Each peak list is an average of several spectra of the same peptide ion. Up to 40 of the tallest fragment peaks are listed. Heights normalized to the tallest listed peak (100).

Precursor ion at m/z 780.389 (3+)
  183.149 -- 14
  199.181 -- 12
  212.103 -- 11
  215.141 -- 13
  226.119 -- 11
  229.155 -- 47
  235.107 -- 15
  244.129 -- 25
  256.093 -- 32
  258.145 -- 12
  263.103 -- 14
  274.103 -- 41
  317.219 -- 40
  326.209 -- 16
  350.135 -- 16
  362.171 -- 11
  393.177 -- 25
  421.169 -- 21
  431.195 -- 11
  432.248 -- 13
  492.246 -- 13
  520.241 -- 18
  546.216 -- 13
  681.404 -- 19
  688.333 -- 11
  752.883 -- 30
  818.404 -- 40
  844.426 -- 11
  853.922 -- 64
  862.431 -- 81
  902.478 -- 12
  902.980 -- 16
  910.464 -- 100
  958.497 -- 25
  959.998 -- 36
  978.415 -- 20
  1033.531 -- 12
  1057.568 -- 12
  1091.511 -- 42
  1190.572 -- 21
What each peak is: y3 (317.219) | y4 (432.248) | y8 (862.431) | y14(2+) (752.883) | y15(2+) (818.404) | y16(2+) (853.922) | y17(2+) (910.464) | y18(2+) (959.998) | y19(2+) (1033.531) | b3 (274.103) | b4 (421.169) | b5 (520.241) | y8-H2O (844.426) | y9-NH3 (958.497) | b3-H2O (256.093) | a4 (393.177) | a5 (492.246) | DF-CO internal (235.107) | DF internal (263.103) | SDF internal (350.135) | DFV internal (362.171) | PGFE internal (431.195) | PGFED internal (546.216)
Top candidate: ASDFVLAMGQGRMIPGFEDGIK
Confidence: probable, 90%
Chemical formula: C103H163N27O31S2 | Intensity explained: 68% | Cleavages seen: 9 of 21 | Protein: Trigger factor (tig, P0A850) | Location: 182-203 | Order not shown by the fragments: A1-D3, G9-I14, P15-E18, G20-K22

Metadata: Taxon: Escherichia coli. Peptide fragmentation: HCD.